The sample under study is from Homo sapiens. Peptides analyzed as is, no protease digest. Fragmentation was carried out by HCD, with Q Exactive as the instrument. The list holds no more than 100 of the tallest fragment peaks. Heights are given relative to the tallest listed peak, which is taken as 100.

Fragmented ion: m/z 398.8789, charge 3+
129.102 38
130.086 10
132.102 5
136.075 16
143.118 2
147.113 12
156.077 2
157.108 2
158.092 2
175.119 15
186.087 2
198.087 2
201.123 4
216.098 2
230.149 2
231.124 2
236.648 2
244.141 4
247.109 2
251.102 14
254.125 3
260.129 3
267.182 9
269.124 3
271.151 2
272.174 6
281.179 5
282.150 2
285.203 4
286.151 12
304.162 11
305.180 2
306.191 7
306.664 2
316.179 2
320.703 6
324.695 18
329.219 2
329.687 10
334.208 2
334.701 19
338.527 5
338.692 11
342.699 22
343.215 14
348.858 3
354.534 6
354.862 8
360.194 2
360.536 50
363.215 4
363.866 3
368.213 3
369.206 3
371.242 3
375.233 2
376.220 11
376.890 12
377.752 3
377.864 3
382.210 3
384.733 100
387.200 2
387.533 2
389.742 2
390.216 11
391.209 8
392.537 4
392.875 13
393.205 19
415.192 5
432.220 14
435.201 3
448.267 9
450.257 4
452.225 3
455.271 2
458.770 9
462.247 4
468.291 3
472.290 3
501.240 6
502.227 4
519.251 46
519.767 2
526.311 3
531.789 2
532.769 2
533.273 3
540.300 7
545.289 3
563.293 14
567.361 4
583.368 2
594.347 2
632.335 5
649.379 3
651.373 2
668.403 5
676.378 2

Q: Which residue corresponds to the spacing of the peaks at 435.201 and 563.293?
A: Observed 128.092, residue mass 128.095, matched to lysine (K).

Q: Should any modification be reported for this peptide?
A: None to report.

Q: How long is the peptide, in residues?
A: Its length is 9 residues.

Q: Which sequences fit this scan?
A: DYRKLSQER (confidence 0.99)

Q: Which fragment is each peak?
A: 136.08 -> Y immonium, 157.11 -> y1-18, 158.09 -> y1-17, 175.12 -> y1, 251.10 -> a2, 260.13 -> y4^2, 282.15 -> b4^2, 286.15 -> y2-18, 304.16 -> y2, 329.22 -> internal KLS, 329.69 -> b5-18^2, 338.69 -> b5^2, 360.54 -> y8^3, 382.21 -> b6^2, 392.88 -> parent-18^3, 393.21 -> parent-17^3, 415.19 -> y3-17, 432.22 -> y3, 435.20 -> b3, 448.27 -> internal YRK, 450.26 -> y7-17^2, 458.77 -> y7^2, 501.24 -> y4-18, 502.23 -> y4-17, 519.25 -> y4, 531.79 -> y8-17^2, 540.30 -> y8^2, 545.29 -> b4-18, 563.29 -> b4, 632.34 -> y5, 676.38 -> b5